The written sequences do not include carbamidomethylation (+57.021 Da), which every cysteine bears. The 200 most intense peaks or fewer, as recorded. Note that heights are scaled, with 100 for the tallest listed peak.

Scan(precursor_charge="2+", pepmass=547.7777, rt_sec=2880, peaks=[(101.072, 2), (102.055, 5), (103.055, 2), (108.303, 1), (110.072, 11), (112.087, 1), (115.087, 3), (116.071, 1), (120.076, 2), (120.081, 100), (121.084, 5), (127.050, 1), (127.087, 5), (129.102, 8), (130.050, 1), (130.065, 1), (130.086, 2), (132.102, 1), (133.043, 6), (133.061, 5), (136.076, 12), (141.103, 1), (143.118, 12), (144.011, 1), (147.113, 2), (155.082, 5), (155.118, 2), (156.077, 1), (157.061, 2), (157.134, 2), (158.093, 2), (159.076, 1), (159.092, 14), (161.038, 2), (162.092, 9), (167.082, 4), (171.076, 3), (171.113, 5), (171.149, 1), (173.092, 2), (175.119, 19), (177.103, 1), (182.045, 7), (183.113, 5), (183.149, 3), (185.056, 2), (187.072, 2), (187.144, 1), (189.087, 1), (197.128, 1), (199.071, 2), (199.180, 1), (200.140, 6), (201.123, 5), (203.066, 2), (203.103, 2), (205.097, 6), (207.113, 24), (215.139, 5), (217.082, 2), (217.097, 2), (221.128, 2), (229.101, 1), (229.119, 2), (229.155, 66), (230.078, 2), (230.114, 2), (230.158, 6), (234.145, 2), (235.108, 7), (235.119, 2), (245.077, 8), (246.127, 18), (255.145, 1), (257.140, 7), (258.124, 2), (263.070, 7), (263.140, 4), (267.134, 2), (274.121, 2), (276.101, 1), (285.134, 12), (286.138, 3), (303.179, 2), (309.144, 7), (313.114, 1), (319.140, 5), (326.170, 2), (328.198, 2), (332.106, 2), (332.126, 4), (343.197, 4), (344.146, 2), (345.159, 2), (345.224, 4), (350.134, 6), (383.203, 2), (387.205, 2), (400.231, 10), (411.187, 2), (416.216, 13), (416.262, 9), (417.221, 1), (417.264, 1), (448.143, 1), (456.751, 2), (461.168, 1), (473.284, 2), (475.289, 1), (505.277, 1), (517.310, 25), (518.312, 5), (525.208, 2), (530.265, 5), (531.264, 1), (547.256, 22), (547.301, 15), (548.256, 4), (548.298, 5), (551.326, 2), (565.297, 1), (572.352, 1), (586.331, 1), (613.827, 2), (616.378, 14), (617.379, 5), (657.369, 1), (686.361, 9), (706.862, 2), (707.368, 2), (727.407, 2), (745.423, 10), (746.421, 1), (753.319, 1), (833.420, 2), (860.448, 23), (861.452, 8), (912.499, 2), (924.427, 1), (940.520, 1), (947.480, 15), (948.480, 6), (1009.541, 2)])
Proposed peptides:
1. FSDEVTAGLR (0.99)
Chemical formula: C47H75N13O17 | Calculated mass: 1093.5404 Da | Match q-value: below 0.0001 | Protein: 116 kDa U5 small nuclear ribonucleoprotein component (EFTUD2, Q15029) | Species: Homo sapiens | Cleavage: one end was not made by the enzyme
Assignments: 175.12 (y1), 345.22 (y3), 416.26 (y4), 517.31 (y5), 616.38 (y6), 745.42 (y7), 860.45 (y8), 947.48 (y9), 235.11 (b2), 350.13 (b3), 158.09 (y1-17), 328.20 (y3-17), 727.41 (y7-18), 217.10 (b2-18), 332.13 (b3-18), 461.17 (b4-18), 207.11 (a2), 230.11 (internal TAG), 332.11 (internal SDE), 343.20 (internal TAGL), 344.15 (internal DEV), 102.06 (imm. E), 112.09 (imm. R-17), 120.08 (imm. F), 121.08 (imm. F isotope), 417.26 (y4 isotope), 518.31 (y5 isotope), 617.38 (y6 isotope), 746.42 (y7 isotope), 861.45 (y8 isotope), 948.48 (y9 isotope)

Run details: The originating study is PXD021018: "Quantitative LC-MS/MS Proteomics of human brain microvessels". The biological source of the sample is Homo sapiens. Brain microvessel protein solubilised with sodium deoxycholate, FASP digestion with Lys-C and trypsin, C18 desalting; 180 min reversed-phase gradient on UltiMate 3000 nanoLC coupled to Q Exactive HF, positive mode data-dependent acquisition. Digest: trypsin. How were the spectra acquired? On Q Exactive HF, using HCD.